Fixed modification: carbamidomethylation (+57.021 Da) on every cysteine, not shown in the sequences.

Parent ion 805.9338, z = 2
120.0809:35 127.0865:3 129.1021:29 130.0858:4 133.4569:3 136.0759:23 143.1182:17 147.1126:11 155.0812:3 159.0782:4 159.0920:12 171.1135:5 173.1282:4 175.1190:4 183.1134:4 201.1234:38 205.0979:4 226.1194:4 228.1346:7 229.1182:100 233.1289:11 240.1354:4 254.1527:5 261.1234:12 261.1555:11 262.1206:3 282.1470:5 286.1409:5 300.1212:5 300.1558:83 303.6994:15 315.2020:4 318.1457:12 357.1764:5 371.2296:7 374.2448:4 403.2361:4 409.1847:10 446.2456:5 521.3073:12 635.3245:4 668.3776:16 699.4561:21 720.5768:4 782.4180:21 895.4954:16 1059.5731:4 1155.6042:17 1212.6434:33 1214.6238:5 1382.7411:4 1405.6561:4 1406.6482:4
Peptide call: VEAVGPYINFFLNK (firm)
Calculated monoisotopic mass: 1609.8504 Da | Bonds covered: 11 of 13 | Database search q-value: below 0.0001 | Protein: Arginine--tRNA ligase (argS, Q8DRW2) | Protein positions: 72-85 | Taxon: Streptococcus mutans | Residues the ladder does not order: V1-E2, P6-Y7
Fragment ions:
  120.0809 imm. F
  127.0865 internal-GP-CO
  129.1021 y1-H2O
  130.0858 y1-NH3
  136.0759 imm. Y
  143.1182 internal-AV-CO
  147.1126 y1
  155.0812 internal-GP
  171.1135 internal-AV
  201.1234 a2
  228.1346 internal-IN
  229.1182 b2
  233.1289 internal-PY-CO
  261.1234 internal-PY
  261.1555 y2
  262.1206 internal-NF
  282.1470 b3-H2O
  300.1558 b3
  318.1457 internal-GPY
  357.1764 internal-EAVG
  374.2448 y3
  409.1847 internal-NFF
  521.3073 y4
  668.3776 y5
  782.4180 y6
  895.4954 y7
  1155.6042 y9
  1212.6434 y10
  1382.7411 y12

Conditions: Sample organism: Streptococcus mutans serotype C. Recorded for this sample: material: cytoplasmic membrane; medium: Terleckyj defined medium; genotype: sfp deletion. Cleaved with trypsin. Acquired on Q Exactive HF.